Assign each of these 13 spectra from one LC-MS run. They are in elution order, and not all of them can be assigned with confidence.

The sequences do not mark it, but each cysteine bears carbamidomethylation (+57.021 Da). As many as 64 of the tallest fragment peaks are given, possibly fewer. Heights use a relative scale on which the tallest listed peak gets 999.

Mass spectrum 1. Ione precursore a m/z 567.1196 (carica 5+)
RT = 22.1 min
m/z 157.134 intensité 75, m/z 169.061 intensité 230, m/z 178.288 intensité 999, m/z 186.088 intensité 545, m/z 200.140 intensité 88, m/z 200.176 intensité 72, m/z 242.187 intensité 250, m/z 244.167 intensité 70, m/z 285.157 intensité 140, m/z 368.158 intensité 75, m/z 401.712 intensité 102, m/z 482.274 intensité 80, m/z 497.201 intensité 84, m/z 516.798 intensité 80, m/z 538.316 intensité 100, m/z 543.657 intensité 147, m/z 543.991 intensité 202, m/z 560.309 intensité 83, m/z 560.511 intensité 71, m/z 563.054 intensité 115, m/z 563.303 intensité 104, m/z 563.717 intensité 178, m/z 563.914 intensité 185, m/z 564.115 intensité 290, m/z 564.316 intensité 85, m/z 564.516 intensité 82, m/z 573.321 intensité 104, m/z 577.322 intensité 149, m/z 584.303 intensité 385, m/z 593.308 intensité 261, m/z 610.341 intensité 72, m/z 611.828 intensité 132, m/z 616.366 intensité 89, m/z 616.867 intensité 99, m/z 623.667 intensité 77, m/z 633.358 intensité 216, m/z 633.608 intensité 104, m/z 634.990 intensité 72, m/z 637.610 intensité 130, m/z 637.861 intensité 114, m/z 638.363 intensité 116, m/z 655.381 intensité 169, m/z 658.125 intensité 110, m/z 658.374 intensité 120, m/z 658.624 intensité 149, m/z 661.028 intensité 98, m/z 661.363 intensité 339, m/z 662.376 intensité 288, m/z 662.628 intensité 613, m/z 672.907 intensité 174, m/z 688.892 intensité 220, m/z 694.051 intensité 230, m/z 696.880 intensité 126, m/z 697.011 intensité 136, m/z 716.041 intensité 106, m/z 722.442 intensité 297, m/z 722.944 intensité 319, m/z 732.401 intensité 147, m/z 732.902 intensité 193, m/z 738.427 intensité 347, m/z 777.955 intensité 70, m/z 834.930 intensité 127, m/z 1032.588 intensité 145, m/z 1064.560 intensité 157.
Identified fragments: none made
Rank 1: unassigned

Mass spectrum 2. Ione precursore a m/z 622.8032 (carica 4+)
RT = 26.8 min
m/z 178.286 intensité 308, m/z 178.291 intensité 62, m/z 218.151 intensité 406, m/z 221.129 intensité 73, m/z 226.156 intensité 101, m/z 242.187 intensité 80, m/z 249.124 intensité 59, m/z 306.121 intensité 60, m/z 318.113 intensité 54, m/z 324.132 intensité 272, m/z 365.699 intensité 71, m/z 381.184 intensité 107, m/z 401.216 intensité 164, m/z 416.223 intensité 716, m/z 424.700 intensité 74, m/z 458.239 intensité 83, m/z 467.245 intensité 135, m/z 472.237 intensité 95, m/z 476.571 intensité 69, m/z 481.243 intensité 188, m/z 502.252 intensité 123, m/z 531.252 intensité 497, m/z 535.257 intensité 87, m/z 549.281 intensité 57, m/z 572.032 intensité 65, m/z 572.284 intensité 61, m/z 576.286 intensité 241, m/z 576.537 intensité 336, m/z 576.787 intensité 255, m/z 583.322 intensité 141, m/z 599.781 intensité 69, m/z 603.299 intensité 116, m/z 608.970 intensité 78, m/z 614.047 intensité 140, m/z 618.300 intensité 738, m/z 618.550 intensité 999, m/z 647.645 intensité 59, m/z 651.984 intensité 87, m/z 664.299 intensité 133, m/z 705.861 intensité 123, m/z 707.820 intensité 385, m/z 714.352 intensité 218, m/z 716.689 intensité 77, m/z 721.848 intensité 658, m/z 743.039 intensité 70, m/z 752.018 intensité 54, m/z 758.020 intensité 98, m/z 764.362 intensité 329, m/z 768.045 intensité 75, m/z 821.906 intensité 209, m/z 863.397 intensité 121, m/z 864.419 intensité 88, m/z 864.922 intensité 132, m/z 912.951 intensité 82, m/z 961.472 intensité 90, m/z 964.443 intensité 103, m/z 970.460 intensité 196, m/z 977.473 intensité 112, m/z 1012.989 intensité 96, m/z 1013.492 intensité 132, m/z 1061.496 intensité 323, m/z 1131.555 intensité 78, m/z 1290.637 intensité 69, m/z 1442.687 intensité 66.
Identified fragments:
618.550  precursor-NH3++++
618.300  precursor-H2O++++
531.252  y10++
218.151  y2+
707.820  y13++
576.537  y21++++ 13C
764.362  y14++
1061.496  y10+
324.132  b3+
576.787  y21++++ 13C2
576.286  y21++++
714.352  b13++
970.460  y18++
481.243  b9++
664.299  y6+
864.922  y16++ 13C
1013.492  b19++ 13C
863.397  y8+
977.473  b18++
381.184  b7++
964.443  y9+
226.156  int. PK
1012.989  b19++
472.237  b9-H2O++
961.472  b9+
864.419  y16++
651.984  b18+++
535.257  y5+
912.951  b17++
608.970  b17+++
768.045  y21+++
424.700  b8++
1290.637  b12+
476.571  b13+++
599.781  y11++
306.121  b3-H2O+
549.281  b5+
318.113  int. AMD
Rank 1: ADHPKPDSLISEHPTAQEAMDAK [99%]
Theoretical neutral mass: 2487.1700 Da
Explained intensity: 66%
Order not shown by the fragments: A1-D2, P4-K5, P6-D7, S11-E12, A16-Q17, M20-D21, A22-K23

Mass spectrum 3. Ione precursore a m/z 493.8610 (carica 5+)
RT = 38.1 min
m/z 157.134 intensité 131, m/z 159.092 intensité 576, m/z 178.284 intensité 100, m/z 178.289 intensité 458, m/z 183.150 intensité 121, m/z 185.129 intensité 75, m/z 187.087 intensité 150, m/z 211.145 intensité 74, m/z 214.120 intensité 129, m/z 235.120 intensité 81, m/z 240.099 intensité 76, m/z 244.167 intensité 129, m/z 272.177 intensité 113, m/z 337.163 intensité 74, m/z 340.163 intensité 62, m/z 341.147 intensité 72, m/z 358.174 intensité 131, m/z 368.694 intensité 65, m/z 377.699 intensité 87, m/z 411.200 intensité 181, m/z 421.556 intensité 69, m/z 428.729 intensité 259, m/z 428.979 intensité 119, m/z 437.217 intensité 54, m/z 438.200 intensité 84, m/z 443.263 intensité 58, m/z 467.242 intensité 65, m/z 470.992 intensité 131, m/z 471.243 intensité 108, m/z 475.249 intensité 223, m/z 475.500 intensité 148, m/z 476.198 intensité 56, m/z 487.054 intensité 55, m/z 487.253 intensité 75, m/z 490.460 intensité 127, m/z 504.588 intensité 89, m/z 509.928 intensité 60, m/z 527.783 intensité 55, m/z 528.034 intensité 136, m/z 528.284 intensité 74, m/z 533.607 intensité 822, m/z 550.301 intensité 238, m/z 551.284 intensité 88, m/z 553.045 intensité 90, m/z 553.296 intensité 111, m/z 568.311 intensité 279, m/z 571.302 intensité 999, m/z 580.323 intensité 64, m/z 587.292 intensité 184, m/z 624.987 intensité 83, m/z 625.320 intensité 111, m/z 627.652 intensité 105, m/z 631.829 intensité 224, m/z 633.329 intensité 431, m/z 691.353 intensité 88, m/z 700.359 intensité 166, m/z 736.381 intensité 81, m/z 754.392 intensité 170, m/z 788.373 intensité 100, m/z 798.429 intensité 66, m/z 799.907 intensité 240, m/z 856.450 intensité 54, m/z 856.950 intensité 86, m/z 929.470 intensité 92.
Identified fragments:
571.302  y15+++
533.607  y14+++
159.092  immonium W
633.329  y16+++
568.311  b5+
799.907  y14++
550.301  b5-H2O+
631.829  y11++
754.392  b6+
700.359  y12++
358.174  b3+
157.134  int. LA-CO
244.167  y2+
490.460  precursor-NH3^5
183.150  int. PL-CO
929.470  y8+
551.284  b5-NH3+
856.950  y15++ 13C
438.200  b4-NH3+
235.120  int. HP
736.381  b6-H2O+
240.099  b2-NH3+
185.129  int. LA
337.163  int. AQH
211.145  int. PL
341.147  b3-NH3+
421.556  y11+++
798.429  y7+
467.242  y12+++
580.323  y5+
340.163  b3-H2O+
509.928  y13+++
443.263  y4+
856.450  y15++
437.217  b4-H2O+
Rank 1: QQTPLWLAQHPHVMAFHQAPK [99%]
Theoretical neutral mass: 2464.2586 Da
Explained intensity: 63%
Order not shown by the fragments: Q1-T3, P4-L5, P11-V13, A15-F16, Q18-A19, P20-K21

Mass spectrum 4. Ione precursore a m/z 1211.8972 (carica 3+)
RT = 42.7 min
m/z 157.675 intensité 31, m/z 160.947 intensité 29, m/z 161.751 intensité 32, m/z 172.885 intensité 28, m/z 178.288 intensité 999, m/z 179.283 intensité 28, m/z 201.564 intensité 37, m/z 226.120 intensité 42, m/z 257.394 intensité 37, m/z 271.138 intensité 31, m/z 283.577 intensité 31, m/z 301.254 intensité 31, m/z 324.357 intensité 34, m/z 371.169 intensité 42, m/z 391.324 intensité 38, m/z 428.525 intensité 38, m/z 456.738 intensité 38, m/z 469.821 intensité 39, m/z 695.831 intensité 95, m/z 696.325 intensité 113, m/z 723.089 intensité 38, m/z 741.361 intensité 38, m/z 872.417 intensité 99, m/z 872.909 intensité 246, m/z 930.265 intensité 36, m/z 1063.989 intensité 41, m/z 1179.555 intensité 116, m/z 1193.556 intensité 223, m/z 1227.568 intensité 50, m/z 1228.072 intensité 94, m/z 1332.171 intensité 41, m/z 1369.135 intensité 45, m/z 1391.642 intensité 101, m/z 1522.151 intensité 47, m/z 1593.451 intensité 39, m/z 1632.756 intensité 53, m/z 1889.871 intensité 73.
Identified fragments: none made
Rank 1: none found

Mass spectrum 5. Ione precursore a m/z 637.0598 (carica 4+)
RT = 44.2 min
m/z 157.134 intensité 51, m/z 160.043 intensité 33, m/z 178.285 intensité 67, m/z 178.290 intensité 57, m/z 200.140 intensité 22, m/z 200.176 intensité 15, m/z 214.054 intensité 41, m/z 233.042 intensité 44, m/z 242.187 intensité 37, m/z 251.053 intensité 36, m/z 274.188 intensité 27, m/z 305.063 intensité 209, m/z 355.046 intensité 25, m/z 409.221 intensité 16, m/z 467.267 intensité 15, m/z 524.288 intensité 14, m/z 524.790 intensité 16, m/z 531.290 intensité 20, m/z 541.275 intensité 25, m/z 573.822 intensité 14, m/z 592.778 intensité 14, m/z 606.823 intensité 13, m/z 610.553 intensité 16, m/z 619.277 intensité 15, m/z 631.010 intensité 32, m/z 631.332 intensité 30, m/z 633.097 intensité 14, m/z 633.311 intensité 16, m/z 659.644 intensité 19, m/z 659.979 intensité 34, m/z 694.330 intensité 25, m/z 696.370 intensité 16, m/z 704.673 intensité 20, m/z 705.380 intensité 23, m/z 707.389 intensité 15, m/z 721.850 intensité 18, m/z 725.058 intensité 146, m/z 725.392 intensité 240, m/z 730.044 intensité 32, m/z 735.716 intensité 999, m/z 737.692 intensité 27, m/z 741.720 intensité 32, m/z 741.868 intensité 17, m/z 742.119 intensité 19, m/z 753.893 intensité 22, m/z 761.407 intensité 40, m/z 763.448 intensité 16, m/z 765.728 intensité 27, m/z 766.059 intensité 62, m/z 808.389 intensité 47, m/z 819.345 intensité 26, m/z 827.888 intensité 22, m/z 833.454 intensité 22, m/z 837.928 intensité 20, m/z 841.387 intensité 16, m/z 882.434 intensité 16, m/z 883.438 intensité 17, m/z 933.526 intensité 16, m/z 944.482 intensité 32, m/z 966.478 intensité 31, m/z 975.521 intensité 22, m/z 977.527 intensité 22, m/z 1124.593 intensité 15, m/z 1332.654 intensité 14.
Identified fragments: none made
Rank 1: not identified

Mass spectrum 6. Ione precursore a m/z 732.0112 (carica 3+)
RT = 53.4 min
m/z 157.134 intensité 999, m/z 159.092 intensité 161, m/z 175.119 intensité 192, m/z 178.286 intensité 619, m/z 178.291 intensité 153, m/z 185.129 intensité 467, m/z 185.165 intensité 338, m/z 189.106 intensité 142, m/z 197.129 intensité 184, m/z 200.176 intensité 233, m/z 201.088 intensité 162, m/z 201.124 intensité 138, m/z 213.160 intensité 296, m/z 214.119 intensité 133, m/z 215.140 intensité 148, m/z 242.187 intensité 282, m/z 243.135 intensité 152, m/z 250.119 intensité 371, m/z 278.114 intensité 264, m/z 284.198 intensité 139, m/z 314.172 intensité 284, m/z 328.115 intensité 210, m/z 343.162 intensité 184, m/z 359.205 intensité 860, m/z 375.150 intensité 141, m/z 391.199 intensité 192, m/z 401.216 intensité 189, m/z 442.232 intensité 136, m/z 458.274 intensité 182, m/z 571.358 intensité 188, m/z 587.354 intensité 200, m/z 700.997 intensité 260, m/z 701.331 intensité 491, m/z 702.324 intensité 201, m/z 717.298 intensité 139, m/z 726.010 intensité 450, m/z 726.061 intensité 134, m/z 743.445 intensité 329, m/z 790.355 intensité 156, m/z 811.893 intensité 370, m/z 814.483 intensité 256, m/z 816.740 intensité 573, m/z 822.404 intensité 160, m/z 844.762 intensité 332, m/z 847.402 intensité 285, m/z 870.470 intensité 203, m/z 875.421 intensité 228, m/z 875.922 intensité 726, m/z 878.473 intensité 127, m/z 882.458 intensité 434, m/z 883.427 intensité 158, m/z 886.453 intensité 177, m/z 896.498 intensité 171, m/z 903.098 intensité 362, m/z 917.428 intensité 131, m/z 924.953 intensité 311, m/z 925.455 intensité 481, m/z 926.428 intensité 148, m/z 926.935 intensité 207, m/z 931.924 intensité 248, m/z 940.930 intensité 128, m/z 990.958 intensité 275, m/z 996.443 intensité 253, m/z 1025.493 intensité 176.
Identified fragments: none made
Rank 1: unassigned

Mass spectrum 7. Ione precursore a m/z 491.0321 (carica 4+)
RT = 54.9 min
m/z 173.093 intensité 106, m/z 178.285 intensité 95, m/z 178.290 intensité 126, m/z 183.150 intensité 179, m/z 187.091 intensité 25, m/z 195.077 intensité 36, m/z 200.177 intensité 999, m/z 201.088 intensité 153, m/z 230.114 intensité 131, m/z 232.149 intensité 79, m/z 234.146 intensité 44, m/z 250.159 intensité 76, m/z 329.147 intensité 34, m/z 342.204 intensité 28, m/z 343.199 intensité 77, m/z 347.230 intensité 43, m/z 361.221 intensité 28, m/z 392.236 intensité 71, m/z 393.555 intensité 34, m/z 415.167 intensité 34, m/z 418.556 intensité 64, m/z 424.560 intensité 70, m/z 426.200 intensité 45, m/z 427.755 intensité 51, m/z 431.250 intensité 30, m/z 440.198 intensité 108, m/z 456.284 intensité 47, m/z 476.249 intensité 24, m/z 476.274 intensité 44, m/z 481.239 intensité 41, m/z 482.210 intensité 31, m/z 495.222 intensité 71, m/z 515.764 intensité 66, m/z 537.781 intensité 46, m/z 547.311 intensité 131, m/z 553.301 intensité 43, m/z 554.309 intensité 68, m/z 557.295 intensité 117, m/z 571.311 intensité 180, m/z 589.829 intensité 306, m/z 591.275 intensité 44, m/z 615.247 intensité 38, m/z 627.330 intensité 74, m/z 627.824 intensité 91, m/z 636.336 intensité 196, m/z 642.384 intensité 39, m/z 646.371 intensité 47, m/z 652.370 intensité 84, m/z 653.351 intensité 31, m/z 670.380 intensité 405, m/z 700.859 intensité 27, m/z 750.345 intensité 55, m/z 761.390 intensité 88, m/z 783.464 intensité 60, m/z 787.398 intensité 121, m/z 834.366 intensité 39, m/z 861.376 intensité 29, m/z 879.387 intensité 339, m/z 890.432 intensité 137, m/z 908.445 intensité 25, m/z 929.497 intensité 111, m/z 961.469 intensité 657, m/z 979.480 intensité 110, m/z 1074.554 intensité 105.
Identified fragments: none made
Rank 1: unidentified

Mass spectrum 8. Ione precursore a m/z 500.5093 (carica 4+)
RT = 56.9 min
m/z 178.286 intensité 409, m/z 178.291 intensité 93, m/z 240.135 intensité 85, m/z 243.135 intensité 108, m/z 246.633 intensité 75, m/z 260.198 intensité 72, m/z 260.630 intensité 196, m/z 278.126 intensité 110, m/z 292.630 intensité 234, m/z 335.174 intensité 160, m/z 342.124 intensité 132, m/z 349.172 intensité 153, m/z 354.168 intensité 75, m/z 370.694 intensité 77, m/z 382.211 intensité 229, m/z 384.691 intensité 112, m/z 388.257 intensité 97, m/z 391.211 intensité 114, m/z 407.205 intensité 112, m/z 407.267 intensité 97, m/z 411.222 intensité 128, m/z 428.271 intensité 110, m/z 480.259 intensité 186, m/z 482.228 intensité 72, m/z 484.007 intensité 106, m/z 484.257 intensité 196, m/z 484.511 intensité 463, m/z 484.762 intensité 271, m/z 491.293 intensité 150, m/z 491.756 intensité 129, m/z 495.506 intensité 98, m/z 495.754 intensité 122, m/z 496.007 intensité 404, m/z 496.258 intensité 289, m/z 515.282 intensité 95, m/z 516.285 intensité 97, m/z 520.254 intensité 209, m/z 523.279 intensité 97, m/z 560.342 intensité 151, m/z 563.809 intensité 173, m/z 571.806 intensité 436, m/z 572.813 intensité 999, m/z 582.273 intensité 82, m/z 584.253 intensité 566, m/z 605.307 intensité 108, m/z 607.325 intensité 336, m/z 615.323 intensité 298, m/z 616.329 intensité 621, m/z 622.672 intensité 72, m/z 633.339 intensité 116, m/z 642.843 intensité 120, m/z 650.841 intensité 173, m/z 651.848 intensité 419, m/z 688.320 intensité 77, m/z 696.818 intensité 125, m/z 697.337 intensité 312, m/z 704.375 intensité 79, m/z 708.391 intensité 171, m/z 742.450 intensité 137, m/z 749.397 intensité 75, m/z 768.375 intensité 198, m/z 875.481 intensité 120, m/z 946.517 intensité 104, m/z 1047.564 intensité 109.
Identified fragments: none made
Rank 1: no confident match

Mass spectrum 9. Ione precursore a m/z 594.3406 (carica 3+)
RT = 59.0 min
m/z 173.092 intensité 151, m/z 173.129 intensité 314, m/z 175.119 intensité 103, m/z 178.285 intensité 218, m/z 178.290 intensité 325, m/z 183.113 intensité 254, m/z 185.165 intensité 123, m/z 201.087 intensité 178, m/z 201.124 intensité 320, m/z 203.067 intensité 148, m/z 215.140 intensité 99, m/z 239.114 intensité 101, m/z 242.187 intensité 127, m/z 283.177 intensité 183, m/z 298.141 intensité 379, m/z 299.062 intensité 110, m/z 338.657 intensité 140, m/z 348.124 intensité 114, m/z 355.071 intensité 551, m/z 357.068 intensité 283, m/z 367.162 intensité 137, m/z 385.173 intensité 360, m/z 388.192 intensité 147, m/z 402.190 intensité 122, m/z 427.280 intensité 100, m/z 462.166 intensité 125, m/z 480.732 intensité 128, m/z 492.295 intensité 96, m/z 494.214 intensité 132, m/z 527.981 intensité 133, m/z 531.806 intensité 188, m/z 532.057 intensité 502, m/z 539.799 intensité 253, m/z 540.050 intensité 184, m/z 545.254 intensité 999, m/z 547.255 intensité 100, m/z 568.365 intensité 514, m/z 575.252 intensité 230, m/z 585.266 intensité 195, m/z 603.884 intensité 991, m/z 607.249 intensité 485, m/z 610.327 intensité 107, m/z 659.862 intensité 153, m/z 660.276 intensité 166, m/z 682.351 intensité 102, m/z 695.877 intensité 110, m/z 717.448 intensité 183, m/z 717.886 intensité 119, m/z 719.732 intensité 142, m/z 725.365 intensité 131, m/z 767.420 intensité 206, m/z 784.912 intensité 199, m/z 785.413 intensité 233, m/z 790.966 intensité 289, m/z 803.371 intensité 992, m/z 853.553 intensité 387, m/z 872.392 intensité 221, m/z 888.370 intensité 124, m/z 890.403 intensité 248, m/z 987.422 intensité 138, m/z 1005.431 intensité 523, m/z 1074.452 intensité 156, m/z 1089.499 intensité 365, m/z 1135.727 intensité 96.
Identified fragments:
603.884  y11++
568.365  y10++
853.553  y7+
790.966  y14++
575.252  b5+
717.448  y13++
283.177  int. PGK
201.087  b2+
173.092  a2+
462.166  b4+
348.124  b3+
175.119  y1+
682.351  b13-NH3++
547.255  a5+
427.280  y7++
1135.727  y10+
Rank 1: AEM(ox)NIAPGKPLELLLR [90%]
Theoretical neutral mass: 1779.9917 Da
Explained intensity: 24%
Order not shown by the fragments: A1-E2, P7-K9, P10-L15

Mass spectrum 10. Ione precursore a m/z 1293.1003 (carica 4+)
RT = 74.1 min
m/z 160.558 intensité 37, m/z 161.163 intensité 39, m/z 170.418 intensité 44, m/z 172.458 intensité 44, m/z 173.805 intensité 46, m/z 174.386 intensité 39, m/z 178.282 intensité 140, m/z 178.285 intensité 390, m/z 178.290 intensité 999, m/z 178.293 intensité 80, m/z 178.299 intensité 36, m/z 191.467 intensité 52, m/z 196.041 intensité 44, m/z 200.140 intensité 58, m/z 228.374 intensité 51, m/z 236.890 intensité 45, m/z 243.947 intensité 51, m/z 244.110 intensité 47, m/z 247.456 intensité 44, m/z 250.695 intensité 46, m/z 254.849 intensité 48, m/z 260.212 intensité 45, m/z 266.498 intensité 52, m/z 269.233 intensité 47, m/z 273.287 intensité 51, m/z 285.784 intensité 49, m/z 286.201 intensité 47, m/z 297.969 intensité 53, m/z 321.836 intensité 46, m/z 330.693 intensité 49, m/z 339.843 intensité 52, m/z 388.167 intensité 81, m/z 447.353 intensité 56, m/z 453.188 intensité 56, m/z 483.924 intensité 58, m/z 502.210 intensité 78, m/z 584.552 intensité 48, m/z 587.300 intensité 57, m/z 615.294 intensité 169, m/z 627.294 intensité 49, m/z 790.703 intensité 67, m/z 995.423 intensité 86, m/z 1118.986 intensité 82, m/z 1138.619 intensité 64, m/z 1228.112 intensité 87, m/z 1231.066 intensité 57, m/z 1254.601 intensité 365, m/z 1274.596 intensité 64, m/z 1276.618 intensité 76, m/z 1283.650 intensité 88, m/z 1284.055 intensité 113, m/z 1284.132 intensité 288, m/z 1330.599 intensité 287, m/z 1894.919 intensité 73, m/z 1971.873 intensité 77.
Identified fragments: none made
Rank 1: unassigned

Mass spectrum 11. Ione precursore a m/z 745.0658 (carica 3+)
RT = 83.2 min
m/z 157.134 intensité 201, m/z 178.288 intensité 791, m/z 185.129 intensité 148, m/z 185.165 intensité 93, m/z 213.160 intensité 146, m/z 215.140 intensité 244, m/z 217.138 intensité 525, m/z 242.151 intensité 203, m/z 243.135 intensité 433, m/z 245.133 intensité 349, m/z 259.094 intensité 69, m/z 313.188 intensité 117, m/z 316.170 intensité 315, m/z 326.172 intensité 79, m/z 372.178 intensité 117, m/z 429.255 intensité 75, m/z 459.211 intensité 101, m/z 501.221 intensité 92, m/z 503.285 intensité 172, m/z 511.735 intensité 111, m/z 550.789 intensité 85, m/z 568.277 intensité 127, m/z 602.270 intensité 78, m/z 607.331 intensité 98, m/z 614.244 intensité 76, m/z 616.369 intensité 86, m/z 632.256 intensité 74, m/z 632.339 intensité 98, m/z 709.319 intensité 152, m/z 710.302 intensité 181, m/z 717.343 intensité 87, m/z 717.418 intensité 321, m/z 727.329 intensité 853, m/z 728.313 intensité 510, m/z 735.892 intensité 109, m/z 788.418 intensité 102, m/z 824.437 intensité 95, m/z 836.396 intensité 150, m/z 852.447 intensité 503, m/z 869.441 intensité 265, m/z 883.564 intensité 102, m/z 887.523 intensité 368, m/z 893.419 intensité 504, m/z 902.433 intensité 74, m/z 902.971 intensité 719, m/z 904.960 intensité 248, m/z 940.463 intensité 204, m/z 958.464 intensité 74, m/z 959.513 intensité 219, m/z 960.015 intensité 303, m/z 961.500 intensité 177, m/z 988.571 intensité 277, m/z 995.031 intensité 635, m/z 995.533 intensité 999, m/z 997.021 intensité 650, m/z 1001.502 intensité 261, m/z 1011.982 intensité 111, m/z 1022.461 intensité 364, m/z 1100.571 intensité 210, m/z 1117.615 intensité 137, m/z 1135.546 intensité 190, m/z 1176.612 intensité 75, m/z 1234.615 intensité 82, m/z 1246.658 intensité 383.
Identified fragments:
995.533  y19++ 13C
902.971  y17++
995.031  y19++
217.138  a2+
852.447  y16++
245.133  b2+
316.170  b3+
960.015  y18++ 13C
959.513  y18++
788.418  y14++
1176.612  y10+
429.255  b4+
Rank 1: MIAITGATGQLGHYVIESLMK [90%]
Theoretical neutral mass: 2232.1646 Da
Explained intensity: 30%
Order not shown by the fragments: M1-I2, G6-A7, T8-L11, G12-K21
Likely co-fragmented peptide: VLYFESYVVIEGGM(ox)TNLER (3+), giving b2+ 213.160, y5+ 632.339, y7+ 836.396, y8+ 893.419, b7+ 902.433, b8+ 1001.502, y9+ 1022.461, b9+ 1100.571, y10+ 1135.546, y11+ 1234.615

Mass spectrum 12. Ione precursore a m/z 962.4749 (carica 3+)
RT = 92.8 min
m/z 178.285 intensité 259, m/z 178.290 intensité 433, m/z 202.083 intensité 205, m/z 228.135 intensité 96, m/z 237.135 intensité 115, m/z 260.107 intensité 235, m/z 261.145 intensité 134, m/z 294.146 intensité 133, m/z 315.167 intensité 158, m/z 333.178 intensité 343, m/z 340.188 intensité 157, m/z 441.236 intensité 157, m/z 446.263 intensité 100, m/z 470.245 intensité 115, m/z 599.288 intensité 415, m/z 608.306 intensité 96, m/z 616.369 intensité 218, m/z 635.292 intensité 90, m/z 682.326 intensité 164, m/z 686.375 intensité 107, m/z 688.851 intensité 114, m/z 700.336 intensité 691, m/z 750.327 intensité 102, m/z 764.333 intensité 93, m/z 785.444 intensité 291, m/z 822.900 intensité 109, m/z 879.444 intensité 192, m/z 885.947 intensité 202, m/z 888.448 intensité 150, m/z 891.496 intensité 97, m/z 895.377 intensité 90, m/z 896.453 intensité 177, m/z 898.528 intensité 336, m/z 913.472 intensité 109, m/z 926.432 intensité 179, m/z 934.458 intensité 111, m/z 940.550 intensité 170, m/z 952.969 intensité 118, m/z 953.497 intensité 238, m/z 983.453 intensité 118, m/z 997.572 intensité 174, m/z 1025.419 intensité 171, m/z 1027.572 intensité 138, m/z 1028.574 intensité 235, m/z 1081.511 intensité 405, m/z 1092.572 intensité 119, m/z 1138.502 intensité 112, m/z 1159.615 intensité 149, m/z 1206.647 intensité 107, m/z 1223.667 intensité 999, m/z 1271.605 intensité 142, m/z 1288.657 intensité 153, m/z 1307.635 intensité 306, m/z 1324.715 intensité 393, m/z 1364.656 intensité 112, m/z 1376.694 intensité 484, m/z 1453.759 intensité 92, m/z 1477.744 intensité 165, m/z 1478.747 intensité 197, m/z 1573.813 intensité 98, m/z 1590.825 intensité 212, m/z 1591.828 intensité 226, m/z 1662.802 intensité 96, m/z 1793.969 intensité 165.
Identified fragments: none made
Rank 1: unassigned

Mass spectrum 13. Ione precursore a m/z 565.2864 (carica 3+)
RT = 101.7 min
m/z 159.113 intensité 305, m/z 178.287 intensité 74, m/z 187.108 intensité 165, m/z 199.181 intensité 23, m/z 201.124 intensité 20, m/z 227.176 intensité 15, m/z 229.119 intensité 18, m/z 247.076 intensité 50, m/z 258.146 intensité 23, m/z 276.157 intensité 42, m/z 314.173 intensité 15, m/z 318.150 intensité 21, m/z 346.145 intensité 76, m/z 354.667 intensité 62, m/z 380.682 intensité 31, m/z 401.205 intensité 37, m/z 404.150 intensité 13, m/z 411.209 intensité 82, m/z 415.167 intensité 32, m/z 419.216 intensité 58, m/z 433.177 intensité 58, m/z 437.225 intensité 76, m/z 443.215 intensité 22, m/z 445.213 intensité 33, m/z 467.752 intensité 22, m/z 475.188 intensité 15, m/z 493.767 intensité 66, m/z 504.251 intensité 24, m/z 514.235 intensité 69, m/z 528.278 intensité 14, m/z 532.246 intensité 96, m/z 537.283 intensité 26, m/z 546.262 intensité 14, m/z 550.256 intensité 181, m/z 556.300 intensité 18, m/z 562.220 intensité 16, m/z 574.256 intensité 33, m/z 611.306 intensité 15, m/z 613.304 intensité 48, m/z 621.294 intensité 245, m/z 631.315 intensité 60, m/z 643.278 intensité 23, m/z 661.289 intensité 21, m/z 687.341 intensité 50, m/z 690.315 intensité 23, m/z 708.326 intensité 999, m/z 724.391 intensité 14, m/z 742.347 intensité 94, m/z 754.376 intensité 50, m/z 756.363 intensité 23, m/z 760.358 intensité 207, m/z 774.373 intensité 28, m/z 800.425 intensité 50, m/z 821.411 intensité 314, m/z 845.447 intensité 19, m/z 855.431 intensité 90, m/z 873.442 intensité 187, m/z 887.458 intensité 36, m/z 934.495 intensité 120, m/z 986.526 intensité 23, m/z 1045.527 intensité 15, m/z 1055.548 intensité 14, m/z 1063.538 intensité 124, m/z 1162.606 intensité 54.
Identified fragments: none made
Rank 1: unassigned

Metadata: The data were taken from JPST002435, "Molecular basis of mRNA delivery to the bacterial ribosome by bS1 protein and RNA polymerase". The sample derives from Escherichia coli. Experimental condition: fraction: peptide SEC fraction 8. The digesting enzyme was trypsin. The spectra come from Orbitrap Fusion Lumos, and fragmentation was by HCD.